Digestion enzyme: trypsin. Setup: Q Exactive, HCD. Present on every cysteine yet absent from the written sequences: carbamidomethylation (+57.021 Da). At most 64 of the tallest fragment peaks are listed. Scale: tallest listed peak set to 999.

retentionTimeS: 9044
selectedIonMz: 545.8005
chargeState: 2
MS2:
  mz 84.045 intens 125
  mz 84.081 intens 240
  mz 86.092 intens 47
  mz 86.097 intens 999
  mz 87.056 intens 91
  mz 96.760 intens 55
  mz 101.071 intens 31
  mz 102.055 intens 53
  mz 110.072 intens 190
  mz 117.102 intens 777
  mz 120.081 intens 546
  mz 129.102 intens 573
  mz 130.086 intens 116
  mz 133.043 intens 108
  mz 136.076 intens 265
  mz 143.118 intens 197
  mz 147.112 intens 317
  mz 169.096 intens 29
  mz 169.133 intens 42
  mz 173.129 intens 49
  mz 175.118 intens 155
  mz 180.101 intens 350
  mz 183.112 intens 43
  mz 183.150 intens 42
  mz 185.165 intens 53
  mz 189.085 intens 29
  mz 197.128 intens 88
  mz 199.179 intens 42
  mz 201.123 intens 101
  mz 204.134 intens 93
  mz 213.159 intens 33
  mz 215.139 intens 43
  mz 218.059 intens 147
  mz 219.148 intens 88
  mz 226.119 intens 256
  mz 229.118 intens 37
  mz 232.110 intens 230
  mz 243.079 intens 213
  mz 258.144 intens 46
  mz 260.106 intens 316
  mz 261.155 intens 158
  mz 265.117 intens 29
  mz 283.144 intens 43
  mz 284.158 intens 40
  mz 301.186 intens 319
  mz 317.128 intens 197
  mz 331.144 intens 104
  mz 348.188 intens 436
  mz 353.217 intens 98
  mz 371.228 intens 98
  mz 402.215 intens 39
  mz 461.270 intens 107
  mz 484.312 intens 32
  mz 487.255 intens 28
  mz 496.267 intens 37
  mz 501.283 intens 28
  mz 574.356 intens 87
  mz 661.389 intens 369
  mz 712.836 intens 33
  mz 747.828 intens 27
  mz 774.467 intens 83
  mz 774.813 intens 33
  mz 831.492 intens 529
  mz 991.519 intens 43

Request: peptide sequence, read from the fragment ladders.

The precursor ion (m/z 545.8005, charge 2+) has a neutral mass of 1089.586 Da.

y ions in order from the C-terminus, measured from water plus a proton (19.018):
y1 147.112: +128.094 = K
y2 261.155: +114.043 = N
y3 348.188: +87.033 = S
y4 461.270: +113.082 = L/I
y5 574.356: +113.086 = L/I
y6 661.389: +87.033 = S
y7 774.467: +113.078 = L/I
y8 831.492: +57.025 = G
y9 991.519: +160.027 = C(+57.02)
From the end of the y ladder to the whole peptide (MH+): 99.07 = V

b series, N-terminal residue first, counted from a proton (1.007):
b2 260.106: +259.099 = a gap that may be C(+57.02) + V, or M + Q (this step gives no order)
b3 317.128: +57.022 = G

Matched peptide: VCGLSLISNK. Calculated mass: 1089.585 Da. These steps cannot tell L from I.

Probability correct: 0.99
Matched peaks:
mz,ion
147.112,y1
261.155,y2
348.188,y3
461.270,y4
574.356,y5
661.389,y6
774.467,y7
831.492,y8
991.519,y9
496.267,y9++
260.106,b2
317.128,b3
129.102,y1-H2O
130.086,y1-NH3
487.255,y9-H2O++
232.110,a2
258.144,internal GLS
331.144,internal CGL
371.228,internal GLSL
84.081,immonium K-NH3
86.097,immonium L/I
87.056,immonium N
133.043,immonium C(cam)